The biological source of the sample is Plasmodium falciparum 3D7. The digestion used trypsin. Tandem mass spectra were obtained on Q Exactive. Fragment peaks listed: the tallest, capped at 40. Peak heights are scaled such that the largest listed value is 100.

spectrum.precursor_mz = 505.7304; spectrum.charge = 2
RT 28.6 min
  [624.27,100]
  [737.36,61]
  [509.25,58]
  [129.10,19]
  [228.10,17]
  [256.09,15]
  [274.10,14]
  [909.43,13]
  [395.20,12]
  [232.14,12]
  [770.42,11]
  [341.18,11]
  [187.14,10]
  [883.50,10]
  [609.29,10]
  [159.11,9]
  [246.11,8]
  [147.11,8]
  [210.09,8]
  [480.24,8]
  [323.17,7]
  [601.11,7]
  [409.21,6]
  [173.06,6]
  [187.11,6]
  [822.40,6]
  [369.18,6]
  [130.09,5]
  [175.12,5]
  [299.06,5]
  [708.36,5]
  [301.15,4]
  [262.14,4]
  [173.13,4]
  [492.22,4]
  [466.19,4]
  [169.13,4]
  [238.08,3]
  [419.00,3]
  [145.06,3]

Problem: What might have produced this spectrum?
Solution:
1. DGTLDNYGR (confidence 0.99)

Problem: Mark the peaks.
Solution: y5 = 624.27, y6 = 737.36, y4 = 509.25, b3-H2O = 256.09, b3 = 274.10, y3 = 395.20, y2 = 232.14, a3 = 246.11, b2 = 173.06, y6 2+ = 369.18, y1 = 175.12, y4-NH3 = 492.22, a2 = 145.06

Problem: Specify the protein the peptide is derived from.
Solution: MORN repeat protein, putative (PF3D7_1461400, Q8IKL8), residues 171 to 179.

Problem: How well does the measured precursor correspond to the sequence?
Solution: m/z calculated: 505.7305. Resulting error: -0.2 ppm.